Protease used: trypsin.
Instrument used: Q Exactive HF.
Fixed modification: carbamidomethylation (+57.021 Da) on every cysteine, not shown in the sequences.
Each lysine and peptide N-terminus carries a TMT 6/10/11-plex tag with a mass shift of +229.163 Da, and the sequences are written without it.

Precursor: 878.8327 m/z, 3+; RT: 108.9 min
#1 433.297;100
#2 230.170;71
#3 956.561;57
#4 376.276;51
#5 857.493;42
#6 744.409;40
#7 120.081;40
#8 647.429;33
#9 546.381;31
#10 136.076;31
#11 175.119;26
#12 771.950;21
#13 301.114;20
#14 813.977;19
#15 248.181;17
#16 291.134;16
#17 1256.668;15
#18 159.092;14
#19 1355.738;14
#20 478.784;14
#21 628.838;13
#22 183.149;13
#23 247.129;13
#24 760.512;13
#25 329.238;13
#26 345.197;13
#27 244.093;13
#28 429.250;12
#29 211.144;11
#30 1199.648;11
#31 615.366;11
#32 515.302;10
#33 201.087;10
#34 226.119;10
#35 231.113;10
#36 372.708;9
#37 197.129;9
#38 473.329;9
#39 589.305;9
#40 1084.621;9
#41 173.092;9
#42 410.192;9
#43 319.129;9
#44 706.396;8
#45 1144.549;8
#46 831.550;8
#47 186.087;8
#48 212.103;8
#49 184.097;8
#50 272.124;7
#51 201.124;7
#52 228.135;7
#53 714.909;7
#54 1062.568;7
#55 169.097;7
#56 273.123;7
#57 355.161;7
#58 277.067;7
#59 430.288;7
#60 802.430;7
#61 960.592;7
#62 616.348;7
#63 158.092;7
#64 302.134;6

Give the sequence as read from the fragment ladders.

For the precursor at m/z 878.8327 in charge state 3+, the neutral mass is 2633.476 Da.

With water plus a proton (19.018) as the starting point, the y ladder from the C-terminus reads:
y1 376.276: +357.258 = K(+229.16)
y2 433.297: +57.021 = G
y3 546.381: +113.084 = L/I
y4 647.429: +101.048 = T
y5 760.512: +113.083 = L/I
y6 831.550: +71.038 = A
y7 960.592: +129.042 = E
From the last y ion to the whole peptide (MH+): 1673.89 = residues not identified by this step

b fragments, read from the N-terminus, starting with one proton (1.007):
b2 430.288: +429.281 = maybe L/I + S, or T + V, after taking off the terminal +229.16; order not shown
b4 615.366: +185.078 = maybe A + N, or G + Q; order not shown
b5 744.409: +129.043 = E
b6 857.493: +113.084 = L/I
b7 956.561: +99.068 = V
b8 1084.621: +128.060 = Q
b9 1199.648: +115.027 = D
b10 1256.668: +57.020 = G
b11 1355.738: +99.070 = V

Across the two ladders, b 1355.738 to the complement of y 960.592: 319.16 = maybe R + Y; order not shown

What the steps support is (429.281 Da)(185.078 Da)ELVQDGV(319.16 Da)EALTLGK; they leave the rest open. L = Leu or Ile.

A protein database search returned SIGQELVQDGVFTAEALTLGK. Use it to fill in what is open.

429.281 Da is (tmt)-SI, whose residues add up to 429.279.
185.078 Da is GQ, whose residues add up to 185.080.
319.16 Da is FTA, whose residues add up to 319.153.
The whole peptide comes to 2633.468 Da, against 2633.476 measured.

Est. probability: 99%
Explained peaks: 120.08 imm F, 158.09 internal GQ-CO, 173.09 internal TA, 186.09 internal GQ, 201.09 internal AE, 228.14 internal VQ, 230.17 whole tag, 244.09 internal QD, 272.12 internal DGV, 301.11 internal QDG, 302.13 internal TAE, 376.28 y1, 430.29 b2, 433.30 y2, 546.38 y3, 615.37 b4, 647.43 y4, 744.41 b5, 760.51 y5, 831.55 y6, 857.49 b6, 956.56 b7, 960.59 y7, 1084.62 b8, 1199.65 b9, 1256.67 b10, 1355.74 b11